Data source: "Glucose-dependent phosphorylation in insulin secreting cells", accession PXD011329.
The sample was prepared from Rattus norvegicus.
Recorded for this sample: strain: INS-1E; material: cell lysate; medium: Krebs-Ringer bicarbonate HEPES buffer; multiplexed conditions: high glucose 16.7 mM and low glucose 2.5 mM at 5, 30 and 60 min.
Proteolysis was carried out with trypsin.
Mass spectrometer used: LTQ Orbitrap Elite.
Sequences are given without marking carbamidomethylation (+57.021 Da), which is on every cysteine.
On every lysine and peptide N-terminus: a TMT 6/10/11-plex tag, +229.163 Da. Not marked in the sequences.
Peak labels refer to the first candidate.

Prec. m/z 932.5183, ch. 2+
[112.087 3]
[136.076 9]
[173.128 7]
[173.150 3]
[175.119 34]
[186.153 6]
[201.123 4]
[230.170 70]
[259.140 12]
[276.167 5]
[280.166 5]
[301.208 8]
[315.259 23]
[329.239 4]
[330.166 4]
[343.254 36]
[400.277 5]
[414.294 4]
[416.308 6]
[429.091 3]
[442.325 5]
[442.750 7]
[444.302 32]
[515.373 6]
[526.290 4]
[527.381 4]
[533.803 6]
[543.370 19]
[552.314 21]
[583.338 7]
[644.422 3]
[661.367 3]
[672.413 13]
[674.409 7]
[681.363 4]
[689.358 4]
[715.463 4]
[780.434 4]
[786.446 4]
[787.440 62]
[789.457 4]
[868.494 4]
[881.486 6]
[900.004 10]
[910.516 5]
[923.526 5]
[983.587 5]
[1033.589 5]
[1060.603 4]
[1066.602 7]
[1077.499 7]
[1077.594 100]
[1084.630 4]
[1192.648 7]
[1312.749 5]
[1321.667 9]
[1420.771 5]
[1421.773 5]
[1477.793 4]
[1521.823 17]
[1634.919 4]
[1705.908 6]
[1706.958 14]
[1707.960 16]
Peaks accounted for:
y1+ +R	175.119
y2+ +T	276.167
y4+ +YI	552.314
y5+ +E	681.363
y9+	1077.594
y11+ +ED	1321.667
b1+ +L	343.254
b2+ +T	444.302
b3+ +V	543.370
b4+ +E	672.413
b5+ +D	787.440
y2-NH3+	259.140
b8-H2O+	1066.602
a1+	315.259
a2+	416.308
a3+	515.373
a4+	644.422
internal TV-CO	173.128
internal TV	201.123
internal TVE	330.166
internal PVTVE	526.290
imm(R-NH3)	112.087
imm(Y)	136.076
cleaved tag	230.170
Hits:
  LTVEDPVTVEYITR - high, 99%
Modified residues: only the fixed ones
Precursor mass error: +1.5 ppm
Share of listed intensity explained: 68%
Cleavages seen: 9 of 13
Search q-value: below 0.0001
Measured neutral mass: 1863.022 Da